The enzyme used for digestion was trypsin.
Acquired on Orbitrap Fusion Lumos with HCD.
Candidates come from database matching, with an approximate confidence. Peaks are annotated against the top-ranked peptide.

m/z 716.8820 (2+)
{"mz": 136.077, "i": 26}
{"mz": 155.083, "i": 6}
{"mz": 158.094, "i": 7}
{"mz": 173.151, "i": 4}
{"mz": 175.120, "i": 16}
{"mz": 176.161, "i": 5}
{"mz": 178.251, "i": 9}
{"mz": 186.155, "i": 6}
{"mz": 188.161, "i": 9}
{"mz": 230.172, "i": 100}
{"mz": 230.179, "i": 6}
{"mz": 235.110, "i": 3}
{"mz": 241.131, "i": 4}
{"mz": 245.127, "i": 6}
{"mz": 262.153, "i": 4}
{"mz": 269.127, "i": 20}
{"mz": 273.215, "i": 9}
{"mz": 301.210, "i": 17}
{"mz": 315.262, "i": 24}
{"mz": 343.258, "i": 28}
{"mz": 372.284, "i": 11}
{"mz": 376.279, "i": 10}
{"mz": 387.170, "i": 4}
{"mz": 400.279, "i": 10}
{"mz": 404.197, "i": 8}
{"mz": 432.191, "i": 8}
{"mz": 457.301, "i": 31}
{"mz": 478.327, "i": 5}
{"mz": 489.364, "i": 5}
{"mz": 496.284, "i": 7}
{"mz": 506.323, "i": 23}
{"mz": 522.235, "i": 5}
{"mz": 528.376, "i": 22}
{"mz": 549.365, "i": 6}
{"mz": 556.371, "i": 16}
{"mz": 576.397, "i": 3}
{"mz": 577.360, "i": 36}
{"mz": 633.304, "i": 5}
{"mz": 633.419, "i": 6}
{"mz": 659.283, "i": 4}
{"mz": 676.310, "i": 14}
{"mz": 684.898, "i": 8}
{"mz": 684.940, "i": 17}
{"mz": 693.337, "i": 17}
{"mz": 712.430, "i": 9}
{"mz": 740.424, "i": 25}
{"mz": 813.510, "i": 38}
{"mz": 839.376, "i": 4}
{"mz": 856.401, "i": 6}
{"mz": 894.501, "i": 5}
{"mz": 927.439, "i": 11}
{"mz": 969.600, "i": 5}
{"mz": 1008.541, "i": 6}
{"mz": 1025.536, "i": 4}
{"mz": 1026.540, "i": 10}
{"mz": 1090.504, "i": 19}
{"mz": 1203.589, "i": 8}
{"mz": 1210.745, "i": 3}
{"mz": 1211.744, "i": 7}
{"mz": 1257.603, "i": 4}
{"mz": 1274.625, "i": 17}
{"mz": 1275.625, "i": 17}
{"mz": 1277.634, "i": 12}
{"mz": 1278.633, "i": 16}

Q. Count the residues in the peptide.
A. 10 residues long.

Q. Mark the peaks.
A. imm Y (136.077); y1-NH3 (158.094); y1 (175.120); tag ion (230.172); y2-NH3 (245.127); y2 (262.153); int(PGN) (269.127); a1 (315.262); b1 (343.258); int(YPGN) (432.191); a2 (478.327); b2 (506.323); y4-NH3 (522.235); a3 (549.365); b3 (577.360); y6-NH3 (676.310); y6 (693.337); a4 (712.430); b4 (740.424); y7-NH3 (839.376); y7 (856.401); b6 (894.501); y8 (927.439); b7 (1008.541); y9 (1090.504)

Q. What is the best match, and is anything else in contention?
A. [TMT6plex]-LYAYPGNYSR [99%]

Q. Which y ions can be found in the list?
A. y1, y2, y6, y7, y8 and y9.

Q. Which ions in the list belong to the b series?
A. b1, b2, b3, b4, b6 and b7.

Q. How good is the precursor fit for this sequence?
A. Calc. m/z 716.8748, error +10.1 ppm.